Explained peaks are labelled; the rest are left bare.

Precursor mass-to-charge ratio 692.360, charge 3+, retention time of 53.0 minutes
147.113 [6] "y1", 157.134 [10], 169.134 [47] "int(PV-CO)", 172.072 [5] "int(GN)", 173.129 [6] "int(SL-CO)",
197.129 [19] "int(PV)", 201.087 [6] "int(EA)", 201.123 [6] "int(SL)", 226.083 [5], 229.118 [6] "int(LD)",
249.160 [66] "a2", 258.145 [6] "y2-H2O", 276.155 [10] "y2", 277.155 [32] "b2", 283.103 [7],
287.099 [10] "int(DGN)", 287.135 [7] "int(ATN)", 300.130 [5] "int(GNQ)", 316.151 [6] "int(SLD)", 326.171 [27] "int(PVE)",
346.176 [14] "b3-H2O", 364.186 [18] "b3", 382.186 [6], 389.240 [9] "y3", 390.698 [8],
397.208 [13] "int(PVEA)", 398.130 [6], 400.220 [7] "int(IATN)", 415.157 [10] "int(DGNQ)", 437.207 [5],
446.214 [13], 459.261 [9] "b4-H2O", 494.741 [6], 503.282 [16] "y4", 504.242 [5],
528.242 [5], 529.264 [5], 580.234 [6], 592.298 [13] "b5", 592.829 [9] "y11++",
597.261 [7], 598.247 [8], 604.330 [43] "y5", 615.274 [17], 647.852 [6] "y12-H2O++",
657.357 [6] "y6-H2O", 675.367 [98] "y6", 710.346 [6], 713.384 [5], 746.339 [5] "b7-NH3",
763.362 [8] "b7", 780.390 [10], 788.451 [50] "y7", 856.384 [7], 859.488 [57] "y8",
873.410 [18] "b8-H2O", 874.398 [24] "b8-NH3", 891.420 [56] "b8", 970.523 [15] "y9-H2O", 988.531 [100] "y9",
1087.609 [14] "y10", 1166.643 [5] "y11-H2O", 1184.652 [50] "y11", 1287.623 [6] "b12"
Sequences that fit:
- LYSLDGNQPVEAIATNLEK [0.99]
Calculated mass: 2074.0582 Da
Protein: Adenylate kinase 1 (adk1, P73302)
Protein positions: 165-183
Protein's organism: Synechocystis sp.
Residues whose order the peaks leave open: L1-Y2, L4-D5, G6-N7

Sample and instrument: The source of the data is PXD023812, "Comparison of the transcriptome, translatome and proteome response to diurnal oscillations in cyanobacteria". The sample derives from Synechocystis sp. PCC 6803 substr. GT-I. Sample details: strain: PCC 6803 substrain GT-I; material: cells; medium: BG-11; setting: turbidostat photobioreactor, artificial day-night light regime, 7% CO2. The protein sample was treated with trypsin for digestion. Spectra from Q Exactive HF, fragmentation method HCD.